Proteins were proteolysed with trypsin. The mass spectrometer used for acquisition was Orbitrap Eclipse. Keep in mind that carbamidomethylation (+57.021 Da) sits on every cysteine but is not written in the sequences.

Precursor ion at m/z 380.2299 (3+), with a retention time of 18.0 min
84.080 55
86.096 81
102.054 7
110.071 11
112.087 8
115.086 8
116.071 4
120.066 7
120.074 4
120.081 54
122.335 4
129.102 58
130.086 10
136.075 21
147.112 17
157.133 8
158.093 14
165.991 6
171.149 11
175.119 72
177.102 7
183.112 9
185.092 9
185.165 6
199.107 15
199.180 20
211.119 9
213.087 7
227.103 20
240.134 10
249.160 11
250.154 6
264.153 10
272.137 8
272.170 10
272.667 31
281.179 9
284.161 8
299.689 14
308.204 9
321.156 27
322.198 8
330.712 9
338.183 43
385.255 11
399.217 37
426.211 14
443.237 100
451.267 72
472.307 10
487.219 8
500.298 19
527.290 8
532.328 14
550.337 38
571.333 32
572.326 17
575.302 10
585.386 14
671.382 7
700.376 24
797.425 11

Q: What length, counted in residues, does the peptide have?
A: Peptide length = 9 residues.

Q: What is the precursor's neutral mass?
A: 1137.668 Da, found by subtracting 1.00728 from the m/z and multiplying the difference by 3.

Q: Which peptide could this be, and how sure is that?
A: KKQGFVIYR
Posterior probability: 0.99

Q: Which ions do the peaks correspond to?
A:
* 84.080 = K-NH3 immonium
* 86.096 = L/I immonium
* 112.087 = R-NH3 immonium
* 120.081 = F immonium
* 129.102 = b2^2
* 136.075 = Y immonium
* 158.093 = y1-NH3
* 175.119 = y1
* 321.156 = y2-NH3
* 338.183 = y2
* 385.255 = b3
* 451.267 = y3
* 532.328 = y4-H2O
* 550.337 = y4
* 571.333 = b5-H2O
* 671.382 = b6-NH3

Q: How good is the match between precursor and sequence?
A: The calculated value is m/z 380.2292, and the resulting error is +1.8 ppm.